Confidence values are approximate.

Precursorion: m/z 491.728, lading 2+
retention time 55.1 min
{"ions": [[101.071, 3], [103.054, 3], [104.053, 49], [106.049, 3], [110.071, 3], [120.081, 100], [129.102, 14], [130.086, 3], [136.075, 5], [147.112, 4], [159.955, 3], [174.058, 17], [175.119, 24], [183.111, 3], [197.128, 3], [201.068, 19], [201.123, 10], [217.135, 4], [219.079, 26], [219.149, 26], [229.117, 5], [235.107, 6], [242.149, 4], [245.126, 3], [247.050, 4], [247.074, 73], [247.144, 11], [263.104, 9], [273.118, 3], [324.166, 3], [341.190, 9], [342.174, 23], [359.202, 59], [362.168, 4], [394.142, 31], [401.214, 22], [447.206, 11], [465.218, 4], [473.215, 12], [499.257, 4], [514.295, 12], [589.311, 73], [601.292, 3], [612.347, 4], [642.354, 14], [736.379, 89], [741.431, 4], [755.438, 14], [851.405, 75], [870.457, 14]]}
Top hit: MDFVMPSR
Assignment confidence: almost certain
Modified residues: none
Molecular formula: C42H67N11O12S2
Calculated monoisotopic mass: 981.4412 Da
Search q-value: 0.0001
Observed mass: 981.441 Da
Order not shown by the fragments: V4-M5, P6-S7
Assignments: 120.081 -> F immonium; 736.379 -> y6; 851.405 -> y7; 589.311 -> y5; 247.074 -> b2; 359.202 -> y3; 104.053 -> M immonium; 394.142 -> b3; 219.079 -> a2; 219.149 -> FV-CO internal; 175.119 -> y1; 342.174 -> y3-NH3; 473.215 -> y4-NH3; 247.144 -> FV internal; 341.190 -> y3-H2O; 263.104 -> DF internal; 235.107 -> DF-CO internal; 362.168 -> DFV internal; 245.126 -> y2-NH3

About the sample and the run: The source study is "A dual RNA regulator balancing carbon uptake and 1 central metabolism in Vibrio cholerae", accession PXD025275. Source organism: Vibrio cholerae O1 biovar El Tor str. N16961. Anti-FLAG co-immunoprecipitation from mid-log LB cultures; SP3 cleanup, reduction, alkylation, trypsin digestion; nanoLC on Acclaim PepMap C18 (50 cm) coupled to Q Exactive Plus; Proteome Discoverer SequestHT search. Experimental condition: material: cell lysate immunoprecipitate; genotype: wild type with SPA-tagged vcdP over-expression plasmid; treatment: anti-FLAG pull-down; medium: LB; time: mid-log phase. Proteins were cut into peptides with trypsin. MS instrument: Q Exactive Plus | fragmentation: HCD.